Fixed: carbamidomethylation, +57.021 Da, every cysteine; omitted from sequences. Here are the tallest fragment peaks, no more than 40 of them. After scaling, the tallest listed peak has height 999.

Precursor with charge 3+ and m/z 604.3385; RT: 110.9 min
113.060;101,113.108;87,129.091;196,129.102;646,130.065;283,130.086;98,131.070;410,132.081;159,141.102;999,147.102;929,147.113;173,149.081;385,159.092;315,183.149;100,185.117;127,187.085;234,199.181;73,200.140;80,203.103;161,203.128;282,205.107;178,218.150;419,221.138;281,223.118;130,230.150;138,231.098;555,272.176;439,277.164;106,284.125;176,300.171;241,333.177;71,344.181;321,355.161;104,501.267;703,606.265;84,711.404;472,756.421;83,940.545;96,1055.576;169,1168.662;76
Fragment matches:
m/z 129.10: y1-H2O
m/z 130.09: y1-NH3
m/z 147.11: y1
m/z 159.09: immonium W
m/z 200.14: y2-H2O
m/z 218.15: y2
m/z 272.18: a2
m/z 284.13: int. PAD
m/z 300.17: b2
m/z 333.18: y3
m/z 344.18: int. TEL
m/z 355.16: int. PADA
m/z 501.27: y5
m/z 711.40: y7
m/z 940.55: y9
m/z 1055.58: y10
m/z 1168.66: y11
Leading candidate: LWTELIDTKPIPADAK (0.99)
PTMs: none | Formula: C84H135N19O25 | Precursor error: +3.3 ppm | Explained intensity: 43% | Species: Chlamydomonas reinhardtii | Neutral mass: 1809.994 Da | Residues whose order the peaks leave open: L1-W2, T3-L5, T8-K9, P10-I11, P12-A13

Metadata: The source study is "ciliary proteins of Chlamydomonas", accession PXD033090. The sample under study is from Chlamydomonas reinhardtii. Recorded for this sample: strain: 21gr (CC-1690, mt+); genotype: wild type; material: cilia. Cleaved with trypsin. The measurements used Q Exactive HF as the mass spectrometer and HCD for fragmentation.